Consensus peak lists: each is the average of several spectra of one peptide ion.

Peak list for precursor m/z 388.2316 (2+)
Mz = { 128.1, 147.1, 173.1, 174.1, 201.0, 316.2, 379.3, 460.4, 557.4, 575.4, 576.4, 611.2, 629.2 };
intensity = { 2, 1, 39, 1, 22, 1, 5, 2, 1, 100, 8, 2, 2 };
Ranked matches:
1. SIDTVIK, probability 0.95
Theoretical neutral mass: 774.4487 Da | Intensity explained: 96% | Bond coverage: 3 of 6 | Protein: Vitellogenin-1 (VTG1, P87498) | Protein's organism: Gallus gallus
What each peak is: 147.1 = y1, 173.1 = a2, 201.0 = b2, 316.2 = b3, 379.3 = prec-H2O++, 575.4 = y5, 576.4 = y5 isotope, 629.2 = b6

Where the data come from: Sample species: Gallus gallus. MS/MS fragmentation: CID. Fragment m/z values are accurate only to about 0.5.